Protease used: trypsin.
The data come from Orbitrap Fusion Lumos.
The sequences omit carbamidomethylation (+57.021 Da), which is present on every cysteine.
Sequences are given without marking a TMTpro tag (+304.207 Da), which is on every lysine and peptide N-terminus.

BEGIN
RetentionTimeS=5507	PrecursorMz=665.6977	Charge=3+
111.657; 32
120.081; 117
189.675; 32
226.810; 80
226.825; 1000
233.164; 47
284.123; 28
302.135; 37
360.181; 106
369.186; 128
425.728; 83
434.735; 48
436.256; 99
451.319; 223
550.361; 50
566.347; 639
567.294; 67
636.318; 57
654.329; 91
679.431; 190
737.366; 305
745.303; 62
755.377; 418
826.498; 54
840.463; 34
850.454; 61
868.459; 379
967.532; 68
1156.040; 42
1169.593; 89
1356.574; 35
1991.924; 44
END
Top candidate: MMSTIVSDFIDK
Confidence: firm
Elemental formula: C76[13C]14H149N15[15N]4O26S2 | Error: -0.0 ppm | Intensity explained: 62% | Precursor neutral mass: 1994.071 Da
Assignments:
m/z 120.081: imm(F)
m/z 284.123: internal VSD-H2O
m/z 302.135: internal VSD
m/z 436.256: b1
m/z 451.319: y1
m/z 566.347: y2
m/z 567.294: b2
m/z 636.318: b3-H2O
m/z 654.329: b3
m/z 679.431: y3
m/z 737.366: b4-H2O
m/z 755.377: b4
m/z 826.498: y4
m/z 840.463: a5
m/z 850.454: b5-H2O
m/z 868.459: b5
m/z 967.532: b6
m/z 1169.593: b8